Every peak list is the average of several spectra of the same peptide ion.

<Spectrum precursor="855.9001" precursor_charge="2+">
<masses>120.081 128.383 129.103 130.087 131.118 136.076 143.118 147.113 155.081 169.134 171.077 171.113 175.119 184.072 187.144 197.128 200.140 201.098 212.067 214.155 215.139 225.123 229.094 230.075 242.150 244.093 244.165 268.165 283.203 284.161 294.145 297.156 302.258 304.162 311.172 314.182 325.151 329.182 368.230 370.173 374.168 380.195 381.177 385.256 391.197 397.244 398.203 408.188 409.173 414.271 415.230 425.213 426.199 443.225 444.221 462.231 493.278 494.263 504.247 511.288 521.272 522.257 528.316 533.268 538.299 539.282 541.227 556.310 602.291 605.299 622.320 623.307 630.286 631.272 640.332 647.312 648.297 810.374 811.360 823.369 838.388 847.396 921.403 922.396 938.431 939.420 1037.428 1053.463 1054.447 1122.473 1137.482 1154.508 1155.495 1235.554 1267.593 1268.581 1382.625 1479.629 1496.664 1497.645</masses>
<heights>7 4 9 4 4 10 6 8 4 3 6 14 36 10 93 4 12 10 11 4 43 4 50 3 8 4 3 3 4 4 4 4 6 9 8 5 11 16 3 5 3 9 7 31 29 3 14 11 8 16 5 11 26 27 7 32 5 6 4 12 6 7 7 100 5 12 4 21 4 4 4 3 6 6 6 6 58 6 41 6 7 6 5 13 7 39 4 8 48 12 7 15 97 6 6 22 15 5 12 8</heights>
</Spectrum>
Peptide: TLNNLTDQYN[Deamidated]AASER
Confidence: 99%
Mods: deamidation on N10; Formula: C70H111N21O29; Calculated mass: 1709.7857 Da; Share of listed intensity explained: 70%; Order not fixed by the main ion series: T1-L2
What each peak is: 136.08 (Imm-Y), 175.12 (y1), 187.14 (a2), 197.13 (b2-H2O), 201.10 (internal-NN-CO), 215.14 (b2), 229.09 (internal-NN), 244.09 (internal-DQ), 304.16 (y2), 311.17 (b3-H2O), 329.18 (b3), 374.17 (y3-NH3), 391.20 (y3), 415.23 (a4), 425.21 (b4-H2O), 426.20 (b4-NH3), 443.23 (b4), 444.22 (y4-H2O), 462.23 (y4), 528.32 (a5), 533.27 (y5), 538.30 (b5-H2O), 539.28 (b5-NH3), 556.31 (b5), 630.29 (y6-H2O), 631.27 (y6-NH3), 640.33 (b6-NH3), 648.30 (y6), 811.36 (y7), 847.40 (parent-NH3(2+)), 921.40 (y8-H2O), 922.40 (y8-NH3), 939.42 (y8), 1037.43 (y9-NH3), 1054.45 (y9), 1137.48 (y10-H2O), 1155.50 (y10), 1268.58 (y11), 1382.63 (y12), 1479.63 (y13-NH3), 1496.66 (y13), 1497.65 (y13 M+1)

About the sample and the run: Sample: Escherichia coli. The method of fragmentation was HCD.